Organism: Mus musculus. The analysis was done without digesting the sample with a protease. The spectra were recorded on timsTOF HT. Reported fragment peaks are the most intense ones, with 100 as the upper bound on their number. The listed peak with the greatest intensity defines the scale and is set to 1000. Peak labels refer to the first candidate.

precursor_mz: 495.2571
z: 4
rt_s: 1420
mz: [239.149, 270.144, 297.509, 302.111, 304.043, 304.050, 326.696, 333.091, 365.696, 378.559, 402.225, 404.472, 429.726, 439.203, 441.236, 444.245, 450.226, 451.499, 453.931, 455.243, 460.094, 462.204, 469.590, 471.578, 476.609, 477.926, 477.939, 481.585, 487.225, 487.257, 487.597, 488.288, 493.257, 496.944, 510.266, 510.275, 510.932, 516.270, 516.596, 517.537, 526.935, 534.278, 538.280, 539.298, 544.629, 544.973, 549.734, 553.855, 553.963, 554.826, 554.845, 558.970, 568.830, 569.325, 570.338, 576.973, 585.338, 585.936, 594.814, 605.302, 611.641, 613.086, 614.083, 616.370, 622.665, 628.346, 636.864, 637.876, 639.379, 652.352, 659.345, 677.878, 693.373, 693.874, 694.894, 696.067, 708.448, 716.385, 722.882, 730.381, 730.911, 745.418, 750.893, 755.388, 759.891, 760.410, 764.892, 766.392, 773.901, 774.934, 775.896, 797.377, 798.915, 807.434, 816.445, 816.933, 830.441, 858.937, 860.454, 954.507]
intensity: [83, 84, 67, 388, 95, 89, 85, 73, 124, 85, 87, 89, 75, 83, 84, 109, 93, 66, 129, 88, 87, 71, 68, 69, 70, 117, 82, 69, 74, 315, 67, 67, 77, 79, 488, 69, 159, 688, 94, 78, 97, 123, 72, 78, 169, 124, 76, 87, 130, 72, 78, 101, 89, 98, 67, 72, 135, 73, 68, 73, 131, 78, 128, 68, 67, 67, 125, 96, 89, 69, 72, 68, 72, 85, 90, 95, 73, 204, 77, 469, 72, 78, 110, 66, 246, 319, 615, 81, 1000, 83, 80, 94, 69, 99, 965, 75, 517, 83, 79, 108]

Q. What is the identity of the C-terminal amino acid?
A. N = asparagine.

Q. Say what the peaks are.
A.
302.11,y2-NH3
441.24,b7++
444.25,b11+++
487.26,b12+++
510.28,a4
516.27,b13+++
538.28,b4
553.96,b14+++
568.83,b9++
628.35,b10-H2O++
730.38,b12++
764.89,b13-H2O++
773.90,b13++
798.92,y13++
830.44,b14++
858.94,y14-NH3++

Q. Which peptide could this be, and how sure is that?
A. [+42.0106]-TTHRLVMVRHGESLWN
Conf.: 0.90

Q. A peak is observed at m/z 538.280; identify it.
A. Peak at m/z 538.280, assigned b4: the first 4 residues (TTHR), charge 1+.

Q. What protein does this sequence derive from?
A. Phosphoglycerate mutase 2 (Pgam2, O70250), residues 2 to 17.

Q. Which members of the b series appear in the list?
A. b4, b7, b9, b11, b12, b13 and b14.

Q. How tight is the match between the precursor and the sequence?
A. The theoretical value, m/z 495.2574, yields a relative error of -0.5 ppm.